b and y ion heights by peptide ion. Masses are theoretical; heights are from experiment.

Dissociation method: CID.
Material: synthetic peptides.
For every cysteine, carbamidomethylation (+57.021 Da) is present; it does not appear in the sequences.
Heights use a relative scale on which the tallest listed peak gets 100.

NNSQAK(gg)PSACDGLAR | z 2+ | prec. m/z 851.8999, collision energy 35
946.44; 100 "y9"
757.36; 33 "b6"
794.88; 14 "y14²⁺"
1188.58; 11 "y10"
1259.62; 9 "y11"
737.86; 8 "y13²⁺"
416.26; 5 "y4"
515.22; 4 "b5"
691.32; 4 "y6"
762.36; 4 "y7"
729.33; 3 "b13²⁺"
1287.54; 3 "b11"
425.20; 2 "y8²⁺"
427.71; 2 "b7²⁺"
444.18; 2 "b4"
531.29; 2 "y5"
1012.48; 2 "b9"
316.13; 1 "b3"
630.31; 1 "y11²⁺"
1528.68; 1 "b14"

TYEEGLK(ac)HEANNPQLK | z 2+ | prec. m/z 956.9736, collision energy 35
1050.53; 100 "y9"
1428.64; 81 "b12"
913.47; 55 "y8"
1220.64; 51 "y10"
485.31; 49 "y4"
784.43; 41 "y7"
695.88; 39 "y12²⁺"
1129.52; 36 "b9"
1314.60; 31 "b11"
824.92; 30 "y14²⁺"
1200.55; 29 "b10"
760.40; 26 "y13²⁺"
883.92; 26 "b15²⁺"
1000.47; 25 "b8"
1390.74; 22 "y12"
713.39; 19 "y6"
827.38; 17 "b14²⁺"
599.35; 16 "y5"
863.41; 13 "b7"
1653.75; 12 "b14"
714.82; 11 "b12²⁺"
906.45; 9 "y15²⁺"
610.82; 6 "y10²⁺"
1333.72; 6 "y11"
1766.83; 6 "b15"
600.78; 4 "b10²⁺"
693.31; 4 "b6"
1519.79; 4 "y13"
523.20; 3 "b4"
525.77; 3 "y9²⁺"
580.22; 3 "b5"
657.80; 3 "b11²⁺"
763.35; 3 "b13²⁺"
1525.69; 3 "b13"
388.26; 2 "y3"
394.16; 2 "b3"
565.26; 2 "b9²⁺"
1648.83; 2 "y14"

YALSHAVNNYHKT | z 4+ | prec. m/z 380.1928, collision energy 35
428.72; 100 "b8²⁺"
452.23; 82 "y12³⁺"
235.11; 8 "b2"
361.85; 7 "y9³⁺"
390.86; 7 "y10³⁺"
473.74; 7 "y8²⁺"
585.79; 6 "y10²⁺"
542.27; 3 "y9²⁺"
286.64; 2 "b5²⁺"
371.70; 2 "b7²⁺"
385.22; 2 "y3"
438.22; 2 "y7²⁺"
466.90; 2 "b12³⁺"
485.74; 2 "b9²⁺"

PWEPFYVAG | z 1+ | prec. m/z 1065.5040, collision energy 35
919.43; 100 "b7"
990.47; 59 "b8"
653.33; 43 "y6"
820.37; 40 "b6"
413.18; 10 "b3"
782.37; 9 "y7"
657.30; 7 "b5"
510.23; 2 "b4"
968.45; 2 "y8"

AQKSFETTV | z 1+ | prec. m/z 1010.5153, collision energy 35
893.44; 100 "b8"
691.34; 75 "b6"
811.42; 71 "y7"
792.39; 69 "b7"
562.30; 22 "b5"
415.23; 12 "b4"
328.20; 6 "b3"
939.48; 4 "y8"
683.32; 3 "y6"
596.29; 2 "y5"